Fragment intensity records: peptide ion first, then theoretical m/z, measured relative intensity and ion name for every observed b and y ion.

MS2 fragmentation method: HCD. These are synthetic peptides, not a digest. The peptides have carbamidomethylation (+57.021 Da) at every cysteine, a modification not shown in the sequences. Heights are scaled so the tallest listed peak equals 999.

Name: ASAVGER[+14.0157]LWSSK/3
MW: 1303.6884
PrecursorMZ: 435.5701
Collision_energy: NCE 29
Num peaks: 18
147.113 140 y1+
159.076 280 b2+
230.114 40 b3+
234.145 160 y2+
321.177 130 y3+
395.732 30 y6++
460.253 20 y7++
488.764 659 y8++
507.256 40 y4+
538.298 699 y9++
573.817 999 y10++
617.333 699 y11++
620.340 30 y5+
790.457 30 y6+
798.447 30 b8+
919.500 10 y7+
976.521 210 y8+
1075.589 10 y9+

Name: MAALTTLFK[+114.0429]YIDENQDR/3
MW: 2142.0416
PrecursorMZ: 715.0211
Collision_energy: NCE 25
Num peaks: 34
175.119 50 y1+
203.085 539 b2+
274.122 629 b3+
290.146 40 y2+
387.206 150 b4+
418.204 40 y3+
445.204 40 y7++
488.254 70 b5+
526.736 40 y8++
532.247 120 y4+
546.299 20 b9++
589.301 30 b6+
627.831 20 b10++
647.805 150 y9++
661.290 180 y5+
684.373 70 b11++
702.385 50 b7+
721.339 350 y10++
741.887 20 b12++
776.317 669 y6+
777.881 230 y11++
828.405 410 y12++
849.454 40 b8+
878.929 999 y13++
889.401 290 y7+
927.459 20 b15++
935.471 470 y14++
970.989 969 y15++
1006.508 490 y16++
1052.464 380 y8+
1091.592 40 b9+
1254.655 40 b10+
1294.602 100 y9+
1441.671 90 y10+

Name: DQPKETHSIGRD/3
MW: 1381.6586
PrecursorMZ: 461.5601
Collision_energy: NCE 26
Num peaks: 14
244.093 200 b2+
342.675 20 y6++
347.167 40 y3+
393.199 70 y7++
418.698 40 b7++
457.720 30 y8++
460.251 60 y4+
521.767 70 y9++
547.283 190 y5+
570.294 999 y10++
598.283 20 b5+
684.342 20 y6+
785.390 30 y7+
914.433 40 y8+

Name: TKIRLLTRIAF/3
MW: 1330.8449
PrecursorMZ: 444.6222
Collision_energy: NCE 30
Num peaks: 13
166.086 120 y1+
230.150 30 b2+
237.123 20 y2+
250.171 10 b4++
491.830 20 b8++
495.316 50 y8++
548.372 10 b9++
551.858 999 y9++
583.890 40 b10++
607.356 70 y5+
615.906 300 y10++
720.440 20 y6+
833.524 20 y7+

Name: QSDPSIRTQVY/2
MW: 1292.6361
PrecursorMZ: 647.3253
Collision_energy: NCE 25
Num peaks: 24
182.081 330 y1+
216.098 210 b2+
281.150 210 y2+
331.125 250 b3+
409.208 20 y3+
428.178 10 b4+
443.225 80 b8++
482.267 240 y8++
507.254 180 b9++
510.256 20 y4+
539.780 50 y9++
556.788 330 b10++
583.296 10 y10++
628.294 30 b6+
666.357 250 y5+
779.441 80 y6+
784.395 40 b7+
866.473 100 y7+
885.442 40 b8+
963.526 999 y8+
1013.501 140 b9+
1078.553 350 y9+
1112.569 40 b10+
1165.585 120 y10+

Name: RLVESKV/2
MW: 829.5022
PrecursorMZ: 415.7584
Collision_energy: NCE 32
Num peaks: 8
118.086 120 y1+
246.181 110 y2+
270.192 60 b2+
333.213 90 y3+
369.261 200 b3+
498.303 999 b4+
585.336 859 b5+
713.430 370 b6+